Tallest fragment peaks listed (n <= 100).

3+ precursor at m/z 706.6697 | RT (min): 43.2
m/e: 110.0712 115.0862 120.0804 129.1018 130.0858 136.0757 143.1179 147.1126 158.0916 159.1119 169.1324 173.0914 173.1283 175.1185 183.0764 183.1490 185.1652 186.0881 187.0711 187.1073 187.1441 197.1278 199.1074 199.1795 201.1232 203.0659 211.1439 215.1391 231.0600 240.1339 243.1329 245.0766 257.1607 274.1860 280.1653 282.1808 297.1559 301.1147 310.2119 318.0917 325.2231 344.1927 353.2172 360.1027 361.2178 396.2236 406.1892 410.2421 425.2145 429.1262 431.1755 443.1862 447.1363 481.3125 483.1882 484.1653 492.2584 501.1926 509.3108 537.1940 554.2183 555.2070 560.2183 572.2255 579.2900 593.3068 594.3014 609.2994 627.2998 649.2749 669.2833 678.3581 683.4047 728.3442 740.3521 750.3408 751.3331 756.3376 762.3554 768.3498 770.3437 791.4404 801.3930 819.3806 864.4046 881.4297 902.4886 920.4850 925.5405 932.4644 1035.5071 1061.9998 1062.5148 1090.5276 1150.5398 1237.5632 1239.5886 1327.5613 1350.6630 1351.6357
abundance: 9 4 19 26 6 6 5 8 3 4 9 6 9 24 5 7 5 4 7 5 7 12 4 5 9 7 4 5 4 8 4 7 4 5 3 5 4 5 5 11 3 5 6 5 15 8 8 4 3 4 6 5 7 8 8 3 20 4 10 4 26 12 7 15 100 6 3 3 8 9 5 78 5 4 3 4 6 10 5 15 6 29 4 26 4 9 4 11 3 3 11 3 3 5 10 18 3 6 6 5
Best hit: EAGENAPVLSDDELVSMSVR
Est. probability: 0.99
Lower-ranked matches: none
Formula: C87H144N24O35S | Precursor mass error: -3.5 ppm | Bonds covered: 15 of 19 | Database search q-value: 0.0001 | Source protein: Transcription factor MafK (MAFK, O60675) | Position in protein: 16-35 | Protein's organism: Homo sapiens | Neutral mass: 2116.987 Da | Stretches of unproven order: E1-N5
Matched peaks: 158.0916: y1-NH3 | 159.1119: internal VS-CO | 169.1324: internal PV-CO | 173.0914: a2 | 173.1283: internal LS-CO | 175.1185: y1 | 183.0764: b2-H2O | 186.0881: internal NA | 187.0711: internal GE | 187.1073: internal VS | 197.1278: internal PV | 201.1232: internal LS | 203.0659: internal SD | 215.1391: internal EL-CO | 231.0600: internal DD | 243.1329: internal EL | 245.0766: internal DE | 257.1607: y2-NH3 | 274.1860: y2 | 301.1147: internal GEN | 310.2119: internal PVL | 318.0917: internal SDD | 344.1927: y3-NH3 | 360.1027: internal DDE | 361.2178: y3 | 396.2236: y7++ | 431.1755: internal LSDD | 447.1363: internal SDDE | 484.1653: b5-NH3 | 492.2584: y4 | 501.1926: b5 | 554.2183: b6-H2O | 555.2070: b6-NH3 | 572.2255: b6 | 579.2900: y5 | 627.2998: internal PVLSDD | 669.2833: b7 | 678.3581: y6 | 740.3521: a8 | 750.3408: b8-H2O | 768.3498: b8 | 791.4404: y7 | 864.4046: b9-NH3 | 881.4297: b9 | 920.4850: y8 | 1035.5071: y9 | 1150.5398: y10 | 1237.5632: y11 | 1327.5613: b13 | 1350.6630: y12

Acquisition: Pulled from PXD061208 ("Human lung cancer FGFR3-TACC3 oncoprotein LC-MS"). The sample was prepared from Homo sapiens. The study looks for interaction partners that may mediate oncogenesis driven by the FGFR3-TACC3 fusion in lung cancer. FLAG immunoprecipitates from A549 cells expressing FGFR3 or one of two FGFR3-TACC3 fusion variants (FTS, FTL) were analysed by label-free quantitative proteomics. Conditions of this sample: strain: A549; material: cell lysate immunoprecipitate; genotype: FGFR3 overexpression; extract: anti-FLAG immunoprecipitation. Proteolysis was carried out with trypsin. Spectra were acquired by HCD fragmentation; the instrument was Orbitrap Exploris 480.